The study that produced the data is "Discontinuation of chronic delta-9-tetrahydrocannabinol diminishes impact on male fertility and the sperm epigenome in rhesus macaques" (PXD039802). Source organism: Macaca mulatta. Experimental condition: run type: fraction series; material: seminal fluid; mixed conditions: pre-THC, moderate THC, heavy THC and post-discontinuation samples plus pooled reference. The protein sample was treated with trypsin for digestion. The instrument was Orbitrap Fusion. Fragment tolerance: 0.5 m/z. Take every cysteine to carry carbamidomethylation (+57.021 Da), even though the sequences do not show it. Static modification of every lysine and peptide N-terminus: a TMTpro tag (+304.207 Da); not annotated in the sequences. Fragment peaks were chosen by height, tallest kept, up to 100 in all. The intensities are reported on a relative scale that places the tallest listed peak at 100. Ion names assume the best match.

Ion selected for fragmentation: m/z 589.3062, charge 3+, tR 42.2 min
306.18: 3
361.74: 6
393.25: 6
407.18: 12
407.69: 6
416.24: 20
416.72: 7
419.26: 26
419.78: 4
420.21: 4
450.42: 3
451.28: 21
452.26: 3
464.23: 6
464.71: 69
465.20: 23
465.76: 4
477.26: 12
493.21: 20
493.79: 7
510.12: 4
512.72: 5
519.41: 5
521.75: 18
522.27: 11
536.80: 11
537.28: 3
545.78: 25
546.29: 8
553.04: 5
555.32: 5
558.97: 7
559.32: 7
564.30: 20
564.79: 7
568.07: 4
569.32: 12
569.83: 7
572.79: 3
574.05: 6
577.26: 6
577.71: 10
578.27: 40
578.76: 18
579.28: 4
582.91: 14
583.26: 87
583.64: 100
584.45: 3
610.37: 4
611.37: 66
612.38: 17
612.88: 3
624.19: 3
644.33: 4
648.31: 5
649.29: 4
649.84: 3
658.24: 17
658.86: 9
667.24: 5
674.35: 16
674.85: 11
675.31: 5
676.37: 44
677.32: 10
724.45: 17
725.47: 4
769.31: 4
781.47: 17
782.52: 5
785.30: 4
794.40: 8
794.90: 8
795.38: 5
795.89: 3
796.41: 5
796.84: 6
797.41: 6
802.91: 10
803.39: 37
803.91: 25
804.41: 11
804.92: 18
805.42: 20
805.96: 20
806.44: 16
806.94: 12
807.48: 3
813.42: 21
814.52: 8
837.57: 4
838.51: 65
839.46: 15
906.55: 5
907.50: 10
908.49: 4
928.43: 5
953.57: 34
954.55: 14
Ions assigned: 451.28 y1; 611.37 y2; 724.45 y3; 781.47 y4; 838.51 y5; 419.78 y5^2; 953.57 y6; 477.26 y6^2; 545.78 y7^2; 674.35 y9^2; 419.26 b1; 676.37 b3; 813.42 b4; 407.18 b4^2; 928.43 b5; 464.71 b5^2; 493.21 b6^2; 521.75 b7^2; 578.27 b8^2; 796.41 b4-NH3; 569.32 b8-H2O^2; 583.64 precursor-H2O^3; 452.26 y1 iso1; 612.38 y2 iso1; 677.32 b3 iso1; 725.47 y3 iso1; 782.52 y4 iso1; 814.52 b4 iso1; 839.46 y5 iso1; 954.55 y6 iso1
Best hit: NPCHN[Deamidated]GGLCK
Reliability: 0.99
Formula: C61[13C]14H122N18[15N]4O22S2; Calculated mass: 1764.8897 Da; Precursor mass error: +4.0 ppm; Share of listed intensity explained: 52%; Protein's organism: Macaca mulatta; Neutral mass: 1764.897 Da; Order not fixed by the main ion series: P2-C3